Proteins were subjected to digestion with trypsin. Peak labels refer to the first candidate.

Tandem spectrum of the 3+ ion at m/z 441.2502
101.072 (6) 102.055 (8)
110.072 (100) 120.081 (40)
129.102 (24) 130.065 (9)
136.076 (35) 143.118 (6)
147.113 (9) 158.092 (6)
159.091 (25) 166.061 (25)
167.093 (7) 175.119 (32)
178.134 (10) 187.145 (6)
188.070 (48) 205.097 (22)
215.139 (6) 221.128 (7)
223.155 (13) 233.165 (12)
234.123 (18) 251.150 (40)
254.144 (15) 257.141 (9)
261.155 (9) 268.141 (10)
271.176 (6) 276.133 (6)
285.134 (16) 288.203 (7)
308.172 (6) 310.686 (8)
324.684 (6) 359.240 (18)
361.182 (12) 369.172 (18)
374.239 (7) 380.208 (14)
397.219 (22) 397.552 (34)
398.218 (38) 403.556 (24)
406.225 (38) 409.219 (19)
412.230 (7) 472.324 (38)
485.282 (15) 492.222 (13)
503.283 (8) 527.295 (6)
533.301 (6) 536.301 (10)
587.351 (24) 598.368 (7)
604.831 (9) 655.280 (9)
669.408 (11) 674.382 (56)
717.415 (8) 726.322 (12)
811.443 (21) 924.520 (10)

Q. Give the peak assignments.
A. imm H (110.072); imm F (120.081); y1-NH3 (158.092); y1 (175.119); a2 (223.155); b2 (251.150); internal HF-CO (257.141); y2-NH3 (271.176); internal HF (285.134); y2 (288.203); b5++ (324.684); y3 (359.240); b3-H2O (380.208); y7-H2O++ (397.219); b3 (398.218); y10+++ (403.556); y7++ (406.225); y4 (472.324); y9-H2O++ (527.295); y9++ (536.301); y5 (587.351); y10++ (604.831); y6 (674.382); y7 (811.443); y8 (924.520)

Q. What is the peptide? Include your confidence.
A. LHFLHSDLALR (99%)
Another precursor seems to contribute: TRNLLAYMGER, charge 3, m/z 441.90; its peaks: y3 (361.182); b4 (485.282); y4 (492.222); b5 (598.368); b6 (669.408); y6 (726.322)